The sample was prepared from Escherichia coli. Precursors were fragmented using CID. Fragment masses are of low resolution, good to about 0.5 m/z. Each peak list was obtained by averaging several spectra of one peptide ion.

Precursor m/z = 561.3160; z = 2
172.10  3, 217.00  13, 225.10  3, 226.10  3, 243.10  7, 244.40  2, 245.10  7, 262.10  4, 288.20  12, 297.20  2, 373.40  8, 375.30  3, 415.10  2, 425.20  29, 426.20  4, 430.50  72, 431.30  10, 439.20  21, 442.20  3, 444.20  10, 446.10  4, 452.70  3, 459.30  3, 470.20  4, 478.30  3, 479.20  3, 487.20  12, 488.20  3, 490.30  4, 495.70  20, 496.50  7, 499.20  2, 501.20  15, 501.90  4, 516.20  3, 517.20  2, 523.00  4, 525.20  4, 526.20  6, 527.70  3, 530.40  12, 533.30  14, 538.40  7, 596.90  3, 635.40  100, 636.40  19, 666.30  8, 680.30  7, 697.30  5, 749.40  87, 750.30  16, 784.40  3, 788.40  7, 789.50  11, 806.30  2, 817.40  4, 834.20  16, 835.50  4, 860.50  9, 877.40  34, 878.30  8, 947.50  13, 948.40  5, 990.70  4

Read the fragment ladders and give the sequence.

Since the precursor at m/z 561.3160 has charge 2+, its neutral mass is 1120.617 Da.

The y series goes from the C-terminus, and its starting value is water plus a proton (19.018):
y2 288.20: +269.18 = perhaps L/I + R (order unknown)
y3 425.20: +137.00 = H
y4 538.40: +113.20 = L/I
y5 635.40: +97.00 = P
y6 749.40: +114.00 = N
y7 877.40: +128.00 = K/Q
y8 990.70: +113.30 = L/I
Last y ion to whole peptide (MH+): 130.92 = M

b ions in order from the N-terminus, measured from a proton (1.007):
b2 245.10: +244.09 = perhaps D + E, or F + P, or L/I + M, or M(+15.99) + P (order unknown)
b4 487.20: +242.10 = perhaps E + L/I, or K/Q + N (order unknown)
b6 697.30: +210.10 = perhaps L/I + P (order unknown)
b8 947.50: +250.20 = perhaps C + F, or C + M(+15.99), or H + L/I, or S + Y (order unknown)
Difference between MH+ less water and the last b ion: 156.11 = R

From b 947.50, y 288.20 and the neutral mass: 113.07 = L/I

Matched to MLQNPIHLR, 1120.618 Da calc. These steps cannot tell L from I or K from Q.

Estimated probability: 0.99
Peak labels:
a2 217.00
b2 245.10
y2 288.20
y6^2 375.30
y3 425.20
y3+i 426.20
y7^2 439.20
b4-NH3 470.20
b4 487.20
b4+i 488.20
y8^2 495.70
y4 538.40
y5 635.40
y5+i 636.40
b6-NH3 680.30
b6 697.30
y6 749.40
y6+i 750.30
b7-NH3 817.40
y7-NH3 860.50
y7 877.40
y7+i 878.30
b8 947.50
b8+i 948.40
y8 990.70